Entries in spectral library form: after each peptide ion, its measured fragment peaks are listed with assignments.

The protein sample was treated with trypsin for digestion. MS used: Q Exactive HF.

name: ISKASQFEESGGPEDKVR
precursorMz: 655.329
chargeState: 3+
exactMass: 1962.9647
ms2:
  - mz: 129.102
    intensity: 100.0
  - mz: 857.448
    intensity: 56.8
    label: "y8"
  - mz: 944.482
    intensity: 54.2
    label: "y9"
  - mz: 402.283
    intensity: 51.5
    label: "y3"
  - mz: 743.405
    intensity: 39.5
    label: "y6"
  - mz: 120.081
    intensity: 37.6
    label: "Imm-F"
  - mz: 175.119
    intensity: 31.7
    label: "y1"
  - mz: 517.311
    intensity: 30.2
    label: "y4"
  - mz: 216.134
    intensity: 29.7
    label: "int(SK)"
  - mz: 1073.524
    intensity: 29.4
    label: "y10"
  - mz: 800.428
    intensity: 28.6
    label: "y7"
  - mz: 372.206
    intensity: 22.1
    label: "y6 2+"
  - mz: 985.465
    intensity: 20.5
  - mz: 173.129
    intensity: 18.9
    label: "a2"
  - mz: 216.098
    intensity: 17.9
    label: "int(SQ)"
  - mz: 646.357
    intensity: 17.8
    label: "y5"
  - mz: 823.415
    intensity: 17.6
  - mz: 1202.567
    intensity: 14.4
    label: "y11"
  - mz: 277.118
    intensity: 12.9
    label: "int(FE)"
  - mz: 400.257
    intensity: 11.4
    label: "b4"
  - mz: 400.719
    intensity: 11.2
    label: "y7 2+"
  - mz: 201.123
    intensity: 11.1
    label: "b2"
  - mz: 1055.504
    intensity: 10.8
    label: "y10-H2O"
  - mz: 227.102
    intensity: 10.4
    label: "int(PE)"
  - mz: 615.345
    intensity: 9.4
    label: "b6"
  - mz: 136.076
    intensity: 9.0
  - mz: 382.245
    intensity: 8.9
    label: "b4-H2O"
  - mz: 1349.625
    intensity: 8.5
    label: "y12"
  - mz: 274.187
    intensity: 8.5
    label: "y2"
  - mz: 269.161
    intensity: 8.5
    label: "int(SKA-H2O)"
  - mz: 226.119
    intensity: 8.1
  - mz: 198.124
    intensity: 7.9
    label: "int(SK-H2O)"
  - mz: 429.228
    intensity: 7.9
    label: "y8 2+"
  - mz: 287.135
    intensity: 7.8
    label: "int(ASQ)"
  - mz: 199.108
    intensity: 7.7
    label: "int(PE-CO)"
  - mz: 782.867
    intensity: 7.6
    label: "y14 2+"
  - mz: 818.883
    intensity: 7.4
    label: "y15 2+ isotope"
  - mz: 801.421
    intensity: 7.1
  - mz: 818.386
    intensity: 6.7
    label: "y15 2+"
  - mz: 492.213
    intensity: 6.5
    label: "int(SQFE)"
  - mz: 287.171
    intensity: 6.4
    label: "int(SKA)"
  - mz: 472.745
    intensity: 6.3
    label: "y9 2+"
  - mz: 540.277
    intensity: 6.3
  - mz: 726.373
    intensity: 6.2
    label: "y6-NH3"
  - mz: 925.938
    intensity: 6.2
  - mz: 155.082
    intensity: 6.2
    label: "int(GP)"
  - mz: 249.124
    intensity: 6.1
    label: "int(FE-CO)"
  - mz: 155.118
    intensity: 6.0
  - mz: 824.407
    intensity: 6.0
  - mz: 882.424
    intensity: 5.9
    label: "y16 2+"
  - mz: 129.066
    intensity: 5.8
  - mz: 269.124
    intensity: 5.7
    label: "int(ASQ-H2O)"
  - mz: 342.129
    intensity: 5.6
    label: "int(PED)"
  - mz: 691.344
    intensity: 5.5
  - mz: 159.077
    intensity: 5.4
    label: "int(AS)"
  - mz: 127.039
    intensity: 5.4
  - mz: 562.301
    intensity: 5.3
  - mz: 363.165
    intensity: 5.3
    label: "int(SQF)"
  - mz: 127.087
    intensity: 5.2
    label: "int(GP-CO)"
  - mz: 909.434
    intensity: 5.2
  - mz: 415.230
    intensity: 5.0
    label: "int(KASQ)"
  - mz: 412.210
    intensity: 5.0
  - mz: 449.757
    intensity: 5.0
  - mz: 675.320
    intensity: 4.9
    label: "y12 2+"
Est. probability: 0.99

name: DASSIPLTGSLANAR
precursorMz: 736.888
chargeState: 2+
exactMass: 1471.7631
ms2:
  - mz: 999.560
    intensity: 100.0
    label: "y10"
  - mz: 187.071
    intensity: 62.3
    label: "b2"
  - mz: 120.081
    intensity: 57.5
  - mz: 325.114
    intensity: 39.7
  - mz: 129.102
    intensity: 35.9
  - mz: 343.125
    intensity: 28.6
    label: "b4-H2O"
  - mz: 159.077
    intensity: 28.4
    label: "a2"
  - mz: 256.092
    intensity: 18.0
    label: "b3-H2O"
  - mz: 183.149
    intensity: 17.9
  - mz: 789.419
    intensity: 17.6
    label: "y8"
  - mz: 175.120
    intensity: 17.3
    label: "y1"
  - mz: 136.076
    intensity: 16.1
  - mz: 688.375
    intensity: 14.9
    label: "y7"
  - mz: 145.061
    intensity: 11.8
  - mz: 574.323
    intensity: 10.3
  - mz: 687.400
    intensity: 10.2
  - mz: 202.083
    intensity: 10.0
  - mz: 147.113
    intensity: 9.9
  - mz: 187.109
    intensity: 9.6
  - mz: 302.845
    intensity: 9.2
  - mz: 244.094
    intensity: 8.2
  - mz: 169.133
    intensity: 7.4
  - mz: 200.139
    intensity: 7.3
  - mz: 343.165
    intensity: 7.3
  - mz: 211.144
    intensity: 7.1
  - mz: 130.086
    intensity: 7.1
  - mz: 429.160
    intensity: 6.8
  - mz: 503.284
    intensity: 6.6
  - mz: 390.232
    intensity: 6.6
  - mz: 171.076
    intensity: 6.3
  - mz: 361.136
    intensity: 6.2
    label: "b4"
  - mz: 229.118
    intensity: 6.2
  - mz: 157.062
    intensity: 6.2
  - mz: 219.148
    intensity: 6.0
  - mz: 263.104
    intensity: 5.9
  - mz: 201.124
    intensity: 5.9
  - mz: 411.190
    intensity: 5.7
  - mz: 299.172
    intensity: 5.7
    label: "int(LAN)"
  - mz: 169.098
    intensity: 5.6
  - mz: 173.129
    intensity: 5.6
  - mz: 446.233
    intensity: 5.5
  - mz: 215.139
    intensity: 5.5
  - mz: 159.114
    intensity: 5.4
  - mz: 727.368
    intensity: 5.4
  - mz: 1144.584
    intensity: 5.3
  - mz: 228.133
    intensity: 5.2
  - mz: 255.137
    intensity: 5.0
  - mz: 147.076
    intensity: 5.0
  - mz: 238.083
    intensity: 5.0
  - mz: 141.102
    intensity: 4.8
  - mz: 902.501
    intensity: 4.8
    label: "y9"
  - mz: 169.028
    intensity: 4.7
  - mz: 202.162
    intensity: 4.6
  - mz: 235.107
    intensity: 4.6
  - mz: 129.066
    intensity: 4.6
  - mz: 856.494
    intensity: 4.6
  - mz: 360.199
    intensity: 4.5
    label: "y3"
  - mz: 528.228
    intensity: 4.4
  - mz: 456.213
    intensity: 4.4
    label: "b5-H2O"
  - mz: 879.451
    intensity: 4.3
  - mz: 201.088
    intensity: 4.2
  - mz: 244.127
    intensity: 4.2
  - mz: 602.321
    intensity: 4.0
  - mz: 457.202
    intensity: 3.8
Est. probability: 0.99

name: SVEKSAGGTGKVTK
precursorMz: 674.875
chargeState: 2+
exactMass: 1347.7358
ms2:
  - mz: 129.102
    intensity: 100.0
    label: "y1-H2O"
  - mz: 159.113
    intensity: 76.0
    label: "a2"
  - mz: 240.134
    intensity: 56.6
    label: "int(EK-H2O)"
  - mz: 905.503
    intensity: 42.7
    label: "y10"
  - mz: 187.107
    intensity: 39.0
    label: "b2"
  - mz: 248.161
    intensity: 24.9
    label: "y2"
  - mz: 818.475
    intensity: 21.0
    label: "y9"
  - mz: 658.351
    intensity: 17.9
  - mz: 747.432
    intensity: 17.8
    label: "y8"
  - mz: 147.112
    intensity: 13.9
    label: "y1"
  - mz: 254.160
    intensity: 12.1
  - mz: 1033.594
    intensity: 11.8
    label: "y11"
  - mz: 152.057
    intensity: 11.4
  - mz: 531.276
    intensity: 10.0
    label: "b5"
  - mz: 370.209
    intensity: 9.5
  - mz: 500.279
    intensity: 9.1
  - mz: 347.230
    intensity: 8.9
    label: "y3"
  - mz: 887.496
    intensity: 8.4
    label: "y10-H2O"
  - mz: 258.144
    intensity: 7.9
    label: "int(EK)"
  - mz: 230.149
    intensity: 7.7
    label: "y2-H2O"
  - mz: 640.336
    intensity: 7.6
  - mz: 186.123
    intensity: 7.6
    label: "int(GK)"
  - mz: 299.134
    intensity: 7.4
  - mz: 398.203
    intensity: 7.4
  - mz: 530.257
    intensity: 6.6
  - mz: 136.061
    intensity: 6.6
  - mz: 444.246
    intensity: 6.6
    label: "b4"
  - mz: 281.123
    intensity: 6.6
  - mz: 217.238
    intensity: 6.4
  - mz: 1162.642
    intensity: 6.2
    label: "y12"
  - mz: 130.086
    intensity: 6.0
    label: "y1-NH3"
  - mz: 690.404
    intensity: 5.6
    label: "y7"
  - mz: 602.314
    intensity: 5.5
    label: "b6"
  - mz: 380.191
    intensity: 5.4
  - mz: 172.108
    intensity: 5.4
  - mz: 316.151
    intensity: 5.4
    label: "b3"
  - mz: 226.154
    intensity: 5.2
  - mz: 401.213
    intensity: 5.2
  - mz: 571.318
    intensity: 4.7
  - mz: 659.336
    intensity: 4.7
    label: "b7"
  - mz: 222.124
    intensity: 4.1
  - mz: 175.118
    intensity: 3.9
  - mz: 345.175
    intensity: 3.8
    label: "int(EKS)"
  - mz: 155.080
    intensity: 3.6
  - mz: 222.896
    intensity: 3.5
  - mz: 386.236
    intensity: 3.5
  - mz: 180.113
    intensity: 3.4
  - mz: 302.801
    intensity: 3.4
  - mz: 513.264
    intensity: 3.0
    label: "b5-H2O"
  - mz: 136.342
    intensity: 3.0
  - mz: 159.078
    intensity: 2.9
    label: "int(SA)"
  - mz: 131.564
    intensity: 2.8
Est. probability: 0.99

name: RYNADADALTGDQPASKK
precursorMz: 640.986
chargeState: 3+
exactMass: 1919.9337
ms2:
  - mz: 129.102
    intensity: 100.0
    label: "y1-H2O"
  - mz: 806.343
    intensity: 85.7
    label: "b7"
  - mz: 877.380
    intensity: 61.8
    label: "b8"
  - mz: 361.198
    intensity: 44.3
  - mz: 530.331
    intensity: 43.8
    label: "y5"
  - mz: 175.119
    intensity: 39.8
  - mz: 136.076
    intensity: 33.6
    label: "Imm-Y"
  - mz: 620.279
    intensity: 28.8
    label: "b5"
  - mz: 931.478
    intensity: 24.5
    label: "y9"
  - mz: 130.087
    intensity: 22.8
    label: "y1-NH3"
  - mz: 830.425
    intensity: 21.2
  - mz: 173.128
    intensity: 20.7
  - mz: 147.113
    intensity: 19.6
    label: "y1"
  - mz: 120.081
    intensity: 19.4
  - mz: 187.107
    intensity: 19.2
  - mz: 216.135
    intensity: 16.2
  - mz: 226.119
    intensity: 15.8
  - mz: 990.463
    intensity: 15.7
    label: "b9"
  - mz: 169.097
    intensity: 14.9
  - mz: 691.314
    intensity: 13.2
    label: "b6"
  - mz: 256.128
    intensity: 12.8
    label: "int(PAS)"
  - mz: 962.470
    intensity: 12.6
    label: "a9"
  - mz: 384.224
    intensity: 12.6
    label: "int(PASK)"
  - mz: 159.076
    intensity: 12.1
  - mz: 621.273
    intensity: 11.8
  - mz: 187.071
    intensity: 11.2
  - mz: 398.242
    intensity: 10.5
  - mz: 228.134
    intensity: 10.5
  - mz: 240.131
    intensity: 10.3
  - mz: 221.127
    intensity: 9.3
  - mz: 157.133
    intensity: 9.2
  - mz: 159.092
    intensity: 9.1
  - mz: 908.424
    intensity: 9.1
  - mz: 156.077
    intensity: 9.0
  - mz: 216.098
    intensity: 8.8
  - mz: 505.246
    intensity: 8.6
    label: "b4"
  - mz: 274.103
    intensity: 8.5
    label: "int(TGD)"
  - mz: 658.382
    intensity: 8.4
    label: "y6"
  - mz: 272.171
    intensity: 8.4
  - mz: 225.100
    intensity: 8.3
  - mz: 362.244
    intensity: 8.3
    label: "y3"
  - mz: 315.130
    intensity: 8.1
  - mz: 1666.890
    intensity: 8.0
  - mz: 399.193
    intensity: 7.9
  - mz: 197.129
    intensity: 7.9
  - mz: 212.104
    intensity: 7.9
  - mz: 198.087
    intensity: 7.7
  - mz: 327.134
    intensity: 7.7
  - mz: 226.154
    intensity: 7.6
  - mz: 821.377
    intensity: 7.6
  - mz: 991.449
    intensity: 7.6
  - mz: 773.414
    intensity: 7.6
    label: "y7"
  - mz: 198.124
    intensity: 7.5
  - mz: 209.137
    intensity: 7.4
  - mz: 215.139
    intensity: 7.4
  - mz: 217.737
    intensity: 7.4
  - mz: 201.125
    intensity: 7.2
  - mz: 1013.466
    intensity: 7.2
  - mz: 269.159
    intensity: 7.1
  - mz: 186.124
    intensity: 6.9
  - mz: 240.100
    intensity: 6.9
  - mz: 195.217
    intensity: 6.6
  - mz: 158.093
    intensity: 6.4
  - mz: 309.474
    intensity: 6.3
Est. probability: 0.99